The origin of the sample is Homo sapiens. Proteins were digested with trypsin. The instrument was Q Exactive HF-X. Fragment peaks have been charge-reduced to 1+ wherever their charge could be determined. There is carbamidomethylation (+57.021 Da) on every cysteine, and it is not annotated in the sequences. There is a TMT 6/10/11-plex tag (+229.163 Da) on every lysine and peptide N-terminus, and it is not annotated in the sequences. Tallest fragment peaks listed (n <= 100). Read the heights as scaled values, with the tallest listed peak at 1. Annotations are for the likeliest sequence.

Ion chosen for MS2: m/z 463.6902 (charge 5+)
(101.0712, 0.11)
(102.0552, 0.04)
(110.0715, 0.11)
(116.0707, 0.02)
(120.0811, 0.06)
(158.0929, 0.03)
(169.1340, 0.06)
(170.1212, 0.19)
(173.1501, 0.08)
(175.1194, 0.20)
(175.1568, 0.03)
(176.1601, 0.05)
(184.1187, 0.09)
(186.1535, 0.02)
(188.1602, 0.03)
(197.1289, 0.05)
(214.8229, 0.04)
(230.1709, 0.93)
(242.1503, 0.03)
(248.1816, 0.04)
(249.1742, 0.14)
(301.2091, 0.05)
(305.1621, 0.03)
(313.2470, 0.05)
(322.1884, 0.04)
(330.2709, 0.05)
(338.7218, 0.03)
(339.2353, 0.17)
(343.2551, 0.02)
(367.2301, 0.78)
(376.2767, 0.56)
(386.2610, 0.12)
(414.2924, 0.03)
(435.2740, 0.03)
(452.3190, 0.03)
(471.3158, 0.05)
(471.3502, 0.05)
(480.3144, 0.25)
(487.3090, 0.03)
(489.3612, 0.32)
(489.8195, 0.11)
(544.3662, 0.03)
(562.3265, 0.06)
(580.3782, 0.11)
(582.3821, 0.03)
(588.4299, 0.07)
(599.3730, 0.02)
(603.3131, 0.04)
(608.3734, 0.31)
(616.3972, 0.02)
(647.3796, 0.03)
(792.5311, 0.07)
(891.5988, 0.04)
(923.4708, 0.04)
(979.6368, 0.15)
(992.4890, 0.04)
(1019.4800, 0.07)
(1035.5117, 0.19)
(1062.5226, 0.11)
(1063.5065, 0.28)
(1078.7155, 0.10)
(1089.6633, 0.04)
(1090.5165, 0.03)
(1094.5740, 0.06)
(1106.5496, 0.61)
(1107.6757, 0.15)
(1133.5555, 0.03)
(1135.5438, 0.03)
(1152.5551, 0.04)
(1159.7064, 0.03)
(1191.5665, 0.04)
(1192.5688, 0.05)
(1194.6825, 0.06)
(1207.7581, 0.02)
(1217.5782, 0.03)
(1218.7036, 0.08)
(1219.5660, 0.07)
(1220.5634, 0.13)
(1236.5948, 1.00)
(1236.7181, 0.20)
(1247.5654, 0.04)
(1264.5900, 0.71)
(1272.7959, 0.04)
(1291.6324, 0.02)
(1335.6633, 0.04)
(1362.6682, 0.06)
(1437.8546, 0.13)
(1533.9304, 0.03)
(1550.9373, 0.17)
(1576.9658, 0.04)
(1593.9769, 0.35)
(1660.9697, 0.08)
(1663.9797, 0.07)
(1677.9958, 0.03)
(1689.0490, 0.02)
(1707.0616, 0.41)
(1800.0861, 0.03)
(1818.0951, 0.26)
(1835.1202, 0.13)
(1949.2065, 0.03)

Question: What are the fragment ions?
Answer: 175.1194 y1, 322.1884 y2, 435.2740 y3, 792.5311 y4, 891.5988 y5, 489.8195 y6++, 1107.6757 y7, 1236.7181 y8, 1593.9769 y9, 1707.0616 y10, 1835.1202 y11, 367.2301 b1, 184.1187 b1++, 480.3144 b2, 608.3734 b3, 1078.7155 b5, 1207.7581 b6, 158.0929 y1-NH3, 305.1621 y2-NH3, 1089.6633 y7-H2O, 1218.7036 y8-H2O, 1689.0490 y10-H2O, 1818.0951 y11-NH3, 339.2353 a1, 452.3190 a2, 580.3782 a3, 544.3662 internal SVK, 101.0712 immonium Q, 102.0552 immonium E, 110.0715 immonium H, 120.0811 immonium F, 230.1709 cleaved tag

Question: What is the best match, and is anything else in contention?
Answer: HLQLKEESVKLFR
Match confidence: secure, 99%
Runners-up: none

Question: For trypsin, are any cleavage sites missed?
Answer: The missed-cleavage count is 2, with no cut after K5 and K10.

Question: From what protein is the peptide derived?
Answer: Atlastin-1 (ATL1, Q8WXF7), residues 391 to 403.

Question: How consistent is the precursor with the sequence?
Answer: Calc. m/z 463.6901, error +0.2 ppm.

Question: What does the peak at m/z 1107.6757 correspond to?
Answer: The signal at m/z 1107.6757 is annotated y7: the last 7 residues (ESVKLFR), charge 1+.